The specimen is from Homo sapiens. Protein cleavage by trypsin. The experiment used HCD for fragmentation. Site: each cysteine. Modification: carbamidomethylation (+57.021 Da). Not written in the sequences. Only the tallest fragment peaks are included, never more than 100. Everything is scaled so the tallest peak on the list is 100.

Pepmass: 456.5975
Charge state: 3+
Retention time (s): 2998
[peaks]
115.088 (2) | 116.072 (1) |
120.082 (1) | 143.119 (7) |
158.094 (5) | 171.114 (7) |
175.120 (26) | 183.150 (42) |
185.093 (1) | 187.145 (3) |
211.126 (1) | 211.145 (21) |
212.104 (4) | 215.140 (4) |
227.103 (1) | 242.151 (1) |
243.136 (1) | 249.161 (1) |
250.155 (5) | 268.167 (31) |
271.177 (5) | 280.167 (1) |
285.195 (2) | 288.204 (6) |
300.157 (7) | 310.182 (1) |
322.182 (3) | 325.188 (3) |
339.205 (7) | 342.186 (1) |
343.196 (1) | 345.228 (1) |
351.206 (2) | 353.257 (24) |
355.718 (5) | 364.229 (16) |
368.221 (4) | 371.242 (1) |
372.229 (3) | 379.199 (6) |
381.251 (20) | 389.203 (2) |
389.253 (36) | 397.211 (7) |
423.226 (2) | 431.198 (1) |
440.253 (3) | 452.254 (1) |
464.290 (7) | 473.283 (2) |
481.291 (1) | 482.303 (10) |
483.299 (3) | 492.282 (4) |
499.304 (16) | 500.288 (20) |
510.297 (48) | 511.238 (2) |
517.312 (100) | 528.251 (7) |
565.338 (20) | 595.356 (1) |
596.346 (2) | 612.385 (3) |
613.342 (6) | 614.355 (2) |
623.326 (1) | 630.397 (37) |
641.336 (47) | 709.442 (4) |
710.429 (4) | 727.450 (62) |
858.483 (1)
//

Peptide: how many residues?
Length: 12 residues.

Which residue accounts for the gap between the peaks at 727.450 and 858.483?
Subtraction gives 131.033, which matches the residue mass of methionine (M) (131.040).

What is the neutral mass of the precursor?
The neutral mass is 1366.771 Da, from (m/z − 1.00728) × 3.

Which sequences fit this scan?
PLGIEMPLQTLR
Confidence in the match: 0.99

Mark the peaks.
y1 = 175.120, y2 = 288.204, y3 = 389.253, y4 = 517.312, y5 = 630.397, y6 = 727.450, y6²⁺ = 364.229, y7 = 858.483, b2 = 211.145, b3 = 268.167, b4 = 381.251, b5 = 510.297, b6 = 641.336, y1-NH3 = 158.094, y2-NH3 = 271.177, y3-H2O = 371.242, y3-NH3 = 372.229, y4-H2O = 499.304, y4-NH3 = 500.288, y5-H2O = 612.385, y6-H2O = 709.442, y6-NH3 = 710.429, y6-NH3²⁺ = 355.718, b3-H2O = 250.155, b5-H2O = 492.282, b6-H2O = 623.326, a2 = 183.150, a4 = 353.257, a5 = 482.303, a6 = 613.342, int LG-CO = 143.119, int LG = 171.114, int TL-CO = 187.145, int TL = 215.140, int LQ = 242.151, int IE = 243.136, int GIE = 300.157, int PLQ = 339.205, int MPL = 342.186, int GIEM = 431.198, int PLQT = 440.253

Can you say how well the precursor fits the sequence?
The expected m/z is 456.5954, making the error +4.7 ppm.

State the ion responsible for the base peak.
m/z 517.312, ion y4, the last 4 residues (QTLR), charge 1+.

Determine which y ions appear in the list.
y1, y2, y3, y4, y5, y6 and y7.

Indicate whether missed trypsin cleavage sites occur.
No, none.